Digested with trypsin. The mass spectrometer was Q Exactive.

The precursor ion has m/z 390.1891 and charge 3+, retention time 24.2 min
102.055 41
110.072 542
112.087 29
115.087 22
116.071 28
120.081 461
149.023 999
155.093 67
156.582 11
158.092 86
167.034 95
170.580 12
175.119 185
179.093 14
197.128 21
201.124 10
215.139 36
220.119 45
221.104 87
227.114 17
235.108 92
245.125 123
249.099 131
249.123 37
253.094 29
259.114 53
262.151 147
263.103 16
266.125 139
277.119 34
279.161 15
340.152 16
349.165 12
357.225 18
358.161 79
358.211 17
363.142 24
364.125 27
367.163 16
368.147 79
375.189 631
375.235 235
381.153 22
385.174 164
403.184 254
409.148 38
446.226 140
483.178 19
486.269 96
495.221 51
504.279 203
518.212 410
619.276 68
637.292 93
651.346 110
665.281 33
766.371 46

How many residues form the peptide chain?
Residue count: 9.

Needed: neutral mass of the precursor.
1167.545 Da; that is (m/z − 1.00728) times 3.

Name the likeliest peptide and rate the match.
{"HQHDFEISR": "99%"}

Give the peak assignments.
a3 at 375.19; H immonium at 110.07; F immonium at 120.08; b4 at 518.21; b3 at 403.18; y3 at 375.24; y4 at 504.28; y1 at 175.12; b3-18 at 385.17; y2 at 262.15; b2 at 266.13; b2-17 at 249.10; y2-17 at 245.13; y5 at 651.35; y4-18 at 486.27; internal DF-28 at 235.11; y1-17 at 158.09; y6 at 766.37; E immonium at 102.06; internal FE-28 at 249.12; internal FE at 277.12; b5 at 665.28; R-17 immonium at 112.09; internal HD at 253.09; internal QHD at 381.15; y3-18 at 357.23; y3-17 at 358.21; internal DF at 263.10; internal IS at 201.12

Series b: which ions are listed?
b2, b3, b4 and b5.

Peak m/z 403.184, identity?
The peak at m/z 403.184 belongs to b3, i.e. the first 3 residues (HQH), charge 1+.

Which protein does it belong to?
Peptide ABC transporter substrate-binding protein (FUT82_11305, A0AAE6IUE4, Treponema phagedenis), residues 418 to 426 (shared; other genes: 1).

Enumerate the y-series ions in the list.
y1, y2, y3, y4, y5 and y6.